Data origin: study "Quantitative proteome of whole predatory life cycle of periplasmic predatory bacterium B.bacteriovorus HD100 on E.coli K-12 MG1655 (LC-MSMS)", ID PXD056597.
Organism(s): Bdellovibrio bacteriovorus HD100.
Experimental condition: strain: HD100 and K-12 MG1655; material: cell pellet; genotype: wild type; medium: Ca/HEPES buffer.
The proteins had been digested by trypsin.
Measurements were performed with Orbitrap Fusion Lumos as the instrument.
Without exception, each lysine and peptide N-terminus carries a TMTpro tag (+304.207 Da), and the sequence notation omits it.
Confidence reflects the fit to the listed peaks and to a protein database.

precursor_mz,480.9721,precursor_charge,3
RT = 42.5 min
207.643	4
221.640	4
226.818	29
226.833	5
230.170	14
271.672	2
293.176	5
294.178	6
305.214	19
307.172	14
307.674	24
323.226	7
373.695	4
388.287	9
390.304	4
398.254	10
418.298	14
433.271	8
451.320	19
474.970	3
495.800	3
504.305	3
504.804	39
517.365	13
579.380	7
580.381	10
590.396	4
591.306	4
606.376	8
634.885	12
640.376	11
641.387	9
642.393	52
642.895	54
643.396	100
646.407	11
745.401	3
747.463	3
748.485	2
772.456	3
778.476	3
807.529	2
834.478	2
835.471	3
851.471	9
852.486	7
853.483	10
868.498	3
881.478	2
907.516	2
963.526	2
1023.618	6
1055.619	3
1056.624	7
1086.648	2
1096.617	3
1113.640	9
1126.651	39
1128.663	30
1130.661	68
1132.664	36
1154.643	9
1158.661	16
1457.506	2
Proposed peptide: LVETSRK, probability 90%
Mass error: -0.9 ppm; Matched intensity: 14%; Cleavages seen: 6 of 6
Peaks accounted for:
mz,ion
451.320,y1
398.254,y4++
1023.618,y6
418.298,b1
517.365,b2
646.407,b3
747.463,b4
834.478,b5
495.800,b6++
590.396,y2-NH3
778.476,y4-NH3
907.516,y5-NH3
390.304,a1
474.970,prec-H2O+++
305.214,cleaved tag